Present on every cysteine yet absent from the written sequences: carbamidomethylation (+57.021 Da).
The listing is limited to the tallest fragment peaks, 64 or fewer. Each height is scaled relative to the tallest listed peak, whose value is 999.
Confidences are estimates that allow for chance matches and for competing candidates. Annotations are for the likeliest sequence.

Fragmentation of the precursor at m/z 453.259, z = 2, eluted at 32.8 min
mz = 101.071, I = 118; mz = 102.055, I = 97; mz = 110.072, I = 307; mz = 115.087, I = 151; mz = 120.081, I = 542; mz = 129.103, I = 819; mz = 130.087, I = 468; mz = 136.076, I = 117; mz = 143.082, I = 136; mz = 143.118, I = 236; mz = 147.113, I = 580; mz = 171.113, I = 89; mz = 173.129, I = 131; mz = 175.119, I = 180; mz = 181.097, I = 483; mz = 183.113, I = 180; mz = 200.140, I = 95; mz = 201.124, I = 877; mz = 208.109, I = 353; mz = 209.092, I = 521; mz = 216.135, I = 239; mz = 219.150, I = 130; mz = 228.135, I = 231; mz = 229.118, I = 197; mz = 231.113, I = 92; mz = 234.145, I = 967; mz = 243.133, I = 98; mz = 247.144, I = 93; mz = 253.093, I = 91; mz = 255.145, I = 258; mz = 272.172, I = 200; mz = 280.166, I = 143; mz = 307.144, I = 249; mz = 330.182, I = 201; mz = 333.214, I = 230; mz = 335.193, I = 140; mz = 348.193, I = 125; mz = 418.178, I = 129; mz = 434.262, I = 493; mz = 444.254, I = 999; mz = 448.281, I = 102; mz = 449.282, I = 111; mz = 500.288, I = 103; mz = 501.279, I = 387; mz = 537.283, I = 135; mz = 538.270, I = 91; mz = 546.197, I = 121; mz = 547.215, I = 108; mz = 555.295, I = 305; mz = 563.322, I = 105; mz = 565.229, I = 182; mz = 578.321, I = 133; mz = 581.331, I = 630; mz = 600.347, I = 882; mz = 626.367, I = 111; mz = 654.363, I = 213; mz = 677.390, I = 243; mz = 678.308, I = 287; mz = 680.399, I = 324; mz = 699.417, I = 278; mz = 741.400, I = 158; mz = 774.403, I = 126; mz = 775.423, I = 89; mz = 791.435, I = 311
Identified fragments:
ion	m/z
parent-H2O²⁺	444.254
y2	234.145
int. TV	201.124
y1-H2O	129.103
y5	581.331
y1	147.113
imm F	120.081
b2-NH3	209.092
y4	434.262
y1-NH3	130.087
b2-H2O	208.109
y6	680.399
b5-H2O	555.295
y2-H2O	216.135
y3	333.214
b6-H2O	654.363
int. VFT-H2O	330.182
int. TV-H2O	183.113
b7-H2O	741.400
int. TV-CO	173.129
int. VF-CO	219.150
int. VFT	348.193
a1	101.071
y5-H2O	563.322
int. VF	247.144
Peptide candidates: {"QPVFTVSK": "secure, 99%"}
Modifications: none
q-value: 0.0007
Protein: BCL-6 corepressor (BCOR, Q6W2J9)
Protein positions: 873-880
Precursor neutral mass: 904.503 Da

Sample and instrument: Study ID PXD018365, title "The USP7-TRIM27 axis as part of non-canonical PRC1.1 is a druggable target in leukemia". This sample is of Homo sapiens origin. GFP-Trap pull-downs from K562 nuclear extracts; short NuPAGE run, single-slice in-gel trypsin digestion; nano-LC C18 (50 cm) 90 min gradient on Q Exactive Plus, data-dependent top-10 HCD; MaxQuant LFQ/iBAQ. The sample: strain: K562; genotype: expressing GFP-RING1B; treatment: vehicle (DMSO); extract: GFP-Trap pull-down. The digesting enzyme was trypsin. Fragmentation was done with HCD.